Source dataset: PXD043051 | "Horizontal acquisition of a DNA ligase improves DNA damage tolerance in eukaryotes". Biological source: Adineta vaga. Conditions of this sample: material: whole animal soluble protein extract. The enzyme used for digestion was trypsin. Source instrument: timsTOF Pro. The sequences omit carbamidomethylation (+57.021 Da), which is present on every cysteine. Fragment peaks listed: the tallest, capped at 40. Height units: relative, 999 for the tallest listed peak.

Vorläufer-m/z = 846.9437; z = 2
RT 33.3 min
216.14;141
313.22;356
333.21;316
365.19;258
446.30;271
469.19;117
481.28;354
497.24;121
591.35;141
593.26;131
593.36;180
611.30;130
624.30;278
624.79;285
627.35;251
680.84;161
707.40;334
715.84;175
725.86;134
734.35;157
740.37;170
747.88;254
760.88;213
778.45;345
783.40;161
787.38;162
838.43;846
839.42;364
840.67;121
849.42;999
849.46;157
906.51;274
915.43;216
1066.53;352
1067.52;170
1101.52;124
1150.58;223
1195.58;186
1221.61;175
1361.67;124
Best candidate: KAIANECQANFISVK (confidence 99%)
Calculated monoisotopic mass: 1691.8665 Da; Precursor error: +3.8 ppm; Share of listed intensity explained: 51%; Measured neutral mass: 1691.873 Da; Termini: one end was not made by the enzyme
Fragment assignments:
838.43: p-NH3 2+
313.22: b3
481.28: b5-NH3
1066.53: y9
778.45: y7
707.40: y6
333.21: y3
624.30: b11 2+
906.51: y8
446.30: y4
627.35: b6
915.43: b8
1195.58: y10
593.36: y5
715.84: b13-NH3 2+
787.38: b7
680.84: b12 2+